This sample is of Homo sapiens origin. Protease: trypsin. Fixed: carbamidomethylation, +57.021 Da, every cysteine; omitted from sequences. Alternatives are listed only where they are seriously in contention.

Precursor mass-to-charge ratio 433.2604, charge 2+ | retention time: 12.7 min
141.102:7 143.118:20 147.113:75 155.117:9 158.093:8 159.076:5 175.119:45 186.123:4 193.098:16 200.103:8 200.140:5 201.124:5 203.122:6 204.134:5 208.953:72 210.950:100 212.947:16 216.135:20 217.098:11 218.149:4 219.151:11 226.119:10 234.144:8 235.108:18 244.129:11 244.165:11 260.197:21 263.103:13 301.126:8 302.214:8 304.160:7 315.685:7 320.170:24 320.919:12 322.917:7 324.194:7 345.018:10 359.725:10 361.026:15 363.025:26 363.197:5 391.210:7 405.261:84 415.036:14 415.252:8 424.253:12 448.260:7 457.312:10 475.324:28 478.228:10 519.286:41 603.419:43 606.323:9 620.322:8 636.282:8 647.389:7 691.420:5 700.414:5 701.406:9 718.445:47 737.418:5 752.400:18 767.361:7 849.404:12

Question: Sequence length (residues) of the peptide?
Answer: Its length is 7 residues.

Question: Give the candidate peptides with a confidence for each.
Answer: FDKSKLK
Confidence: very strong

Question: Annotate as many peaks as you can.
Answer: 147.113 (y1), 718.445 (y6), 603.419 (y5), 475.324 (y4), 260.197 (y2), 235.108 (a2), 263.103 (b2), 424.253 (precursor-H2O^2+), 359.725 (y6^2+), 457.312 (y4-H2O), 478.228 (b4), 606.323 (b5), 302.214 (y5^2+)

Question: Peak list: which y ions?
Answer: y1, y2, y4, y5 and y6.

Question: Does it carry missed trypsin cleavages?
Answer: Yes, 2; the enzyme did not cut after K3 and K5.